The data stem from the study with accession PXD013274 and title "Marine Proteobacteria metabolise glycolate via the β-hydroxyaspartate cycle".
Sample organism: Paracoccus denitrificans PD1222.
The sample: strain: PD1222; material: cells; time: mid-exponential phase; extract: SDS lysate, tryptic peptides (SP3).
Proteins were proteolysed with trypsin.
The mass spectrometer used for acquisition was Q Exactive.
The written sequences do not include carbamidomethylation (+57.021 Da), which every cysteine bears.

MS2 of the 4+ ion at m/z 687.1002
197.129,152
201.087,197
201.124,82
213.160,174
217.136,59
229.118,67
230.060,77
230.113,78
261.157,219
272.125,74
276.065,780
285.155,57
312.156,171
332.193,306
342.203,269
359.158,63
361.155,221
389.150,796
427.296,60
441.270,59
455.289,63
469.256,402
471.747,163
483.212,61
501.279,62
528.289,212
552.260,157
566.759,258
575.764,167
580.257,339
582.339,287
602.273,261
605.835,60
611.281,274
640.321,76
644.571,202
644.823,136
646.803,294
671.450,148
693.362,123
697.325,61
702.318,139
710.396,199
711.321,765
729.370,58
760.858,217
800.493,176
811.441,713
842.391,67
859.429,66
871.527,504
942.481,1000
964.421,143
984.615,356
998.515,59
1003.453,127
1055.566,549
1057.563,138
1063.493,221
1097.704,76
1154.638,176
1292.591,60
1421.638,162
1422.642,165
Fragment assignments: 261.157 is y3, 332.193 is y4, 469.256 is y5, 582.339 is y6, 710.396 is y7, 811.441 is y8, 942.481 is y9, 471.747 is y9^2, 1055.566 is y10, 528.289 is y10^2, 1154.638 is y11, 998.515 is y20^2, 644.571 is y25^4, 693.362 is y7-NH3, 230.113 is int(SAA), 272.125 is int(AAE), 312.156 is int(PVD), 342.203 is int(EVI), 359.158 is int(SAAE), 361.155 is int(MTQ), 580.257 is int(PVDMH), 644.823 is y25^4 13C
Possible peptides:
1. GIPVDMHPTEGVSAAEVIMTQLHAGGK, probable, 90%
Modifications: none
Molecular formula: C118H193N33O38S2
Theoretical neutral mass: 2744.3626 Da
Explained intensity: 43%
Protein match: DNA gyrase subunit B (gyrB, A1AZ36)
Protein positions: 83-109
Organism: Paracoccus denitrificans
Measured neutral mass: 2744.372 Da